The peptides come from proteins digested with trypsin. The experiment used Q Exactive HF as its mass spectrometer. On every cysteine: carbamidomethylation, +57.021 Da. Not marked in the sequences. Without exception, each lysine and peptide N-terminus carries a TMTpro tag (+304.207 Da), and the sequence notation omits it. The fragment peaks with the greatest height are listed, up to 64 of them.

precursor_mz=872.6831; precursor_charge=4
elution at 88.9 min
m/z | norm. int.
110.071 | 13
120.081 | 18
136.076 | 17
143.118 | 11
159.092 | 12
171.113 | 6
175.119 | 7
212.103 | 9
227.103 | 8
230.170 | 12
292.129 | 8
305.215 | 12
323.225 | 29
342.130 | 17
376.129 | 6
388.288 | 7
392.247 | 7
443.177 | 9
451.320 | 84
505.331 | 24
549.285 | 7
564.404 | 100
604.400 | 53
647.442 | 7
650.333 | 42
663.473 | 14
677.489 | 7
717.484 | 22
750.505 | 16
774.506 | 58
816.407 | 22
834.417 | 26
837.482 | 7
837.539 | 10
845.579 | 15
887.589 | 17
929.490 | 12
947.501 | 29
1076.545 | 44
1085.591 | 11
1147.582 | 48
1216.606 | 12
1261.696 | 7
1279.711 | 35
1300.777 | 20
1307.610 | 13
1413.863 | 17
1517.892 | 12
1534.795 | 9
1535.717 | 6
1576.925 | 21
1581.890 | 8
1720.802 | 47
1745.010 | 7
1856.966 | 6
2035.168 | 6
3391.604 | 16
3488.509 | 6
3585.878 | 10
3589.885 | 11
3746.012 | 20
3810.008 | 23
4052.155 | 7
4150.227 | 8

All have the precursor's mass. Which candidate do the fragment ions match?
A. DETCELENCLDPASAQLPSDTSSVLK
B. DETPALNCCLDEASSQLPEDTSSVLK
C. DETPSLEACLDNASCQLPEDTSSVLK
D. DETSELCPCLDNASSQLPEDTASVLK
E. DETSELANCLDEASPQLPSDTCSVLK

Candidate C.

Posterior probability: 99%
Fragment assignments: 564.404 (y2), 451.320 (y1), 1147.582 (b8), 1720.802 (b13), 1076.545 (b7), 650.333 (b3), 1279.711 (y9), 947.501 (b6), 834.417 (b5), 816.407 (b5-H2O), 342.130 (int. PED), 750.505 (y4), 663.473 (y3), 1307.610 (b9), 305.215 (intact tag), 929.490 (b6-H2O), 837.539 (y5), 443.177 (int. PEDT), 227.103 (int. PE), 549.285 (b2), 392.247 (a1), 1261.696 (y9-H2O), 376.129 (int. SCQ), 1535.717 (b11)